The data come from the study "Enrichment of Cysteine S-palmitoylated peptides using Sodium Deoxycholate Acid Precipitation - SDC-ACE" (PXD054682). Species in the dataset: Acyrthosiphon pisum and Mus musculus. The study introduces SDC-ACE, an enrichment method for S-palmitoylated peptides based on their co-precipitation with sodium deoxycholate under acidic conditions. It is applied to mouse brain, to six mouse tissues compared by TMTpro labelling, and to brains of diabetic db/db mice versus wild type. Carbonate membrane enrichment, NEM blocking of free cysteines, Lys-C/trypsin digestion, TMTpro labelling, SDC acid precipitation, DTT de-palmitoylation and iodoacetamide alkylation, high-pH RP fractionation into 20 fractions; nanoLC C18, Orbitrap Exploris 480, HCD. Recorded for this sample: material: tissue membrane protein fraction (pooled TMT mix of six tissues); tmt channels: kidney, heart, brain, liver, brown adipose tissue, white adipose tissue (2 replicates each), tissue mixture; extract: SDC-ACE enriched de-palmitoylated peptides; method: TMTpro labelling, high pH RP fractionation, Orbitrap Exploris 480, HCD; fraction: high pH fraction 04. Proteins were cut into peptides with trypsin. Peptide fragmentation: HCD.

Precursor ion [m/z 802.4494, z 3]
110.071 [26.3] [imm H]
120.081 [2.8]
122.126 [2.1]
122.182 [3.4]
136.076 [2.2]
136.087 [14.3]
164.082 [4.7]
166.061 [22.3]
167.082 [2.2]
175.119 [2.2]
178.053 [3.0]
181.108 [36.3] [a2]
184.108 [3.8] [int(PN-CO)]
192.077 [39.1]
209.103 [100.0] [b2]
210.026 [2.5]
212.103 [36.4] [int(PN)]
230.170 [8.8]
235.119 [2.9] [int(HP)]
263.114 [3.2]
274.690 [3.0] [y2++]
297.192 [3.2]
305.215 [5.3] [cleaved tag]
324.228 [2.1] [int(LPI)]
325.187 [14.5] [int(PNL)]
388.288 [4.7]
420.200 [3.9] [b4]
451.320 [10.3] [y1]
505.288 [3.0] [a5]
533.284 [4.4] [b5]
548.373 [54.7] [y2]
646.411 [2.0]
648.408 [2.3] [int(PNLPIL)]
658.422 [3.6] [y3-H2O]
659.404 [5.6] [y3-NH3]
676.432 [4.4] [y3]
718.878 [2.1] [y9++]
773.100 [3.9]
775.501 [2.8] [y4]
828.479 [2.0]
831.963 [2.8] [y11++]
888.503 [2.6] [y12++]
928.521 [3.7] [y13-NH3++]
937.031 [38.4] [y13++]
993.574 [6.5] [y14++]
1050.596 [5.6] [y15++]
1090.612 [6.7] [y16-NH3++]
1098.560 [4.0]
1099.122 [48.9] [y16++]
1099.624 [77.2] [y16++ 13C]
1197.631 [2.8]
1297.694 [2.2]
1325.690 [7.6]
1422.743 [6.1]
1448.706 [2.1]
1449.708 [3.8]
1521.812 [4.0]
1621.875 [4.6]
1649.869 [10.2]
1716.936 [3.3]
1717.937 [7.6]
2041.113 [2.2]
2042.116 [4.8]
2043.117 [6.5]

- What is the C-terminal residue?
  Lysine, written K.

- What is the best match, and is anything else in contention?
    AHPNLPILIREC(+57.02)SEVQPK(+304.21) (prob. 99%)

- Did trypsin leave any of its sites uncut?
  1 altogether: after R10.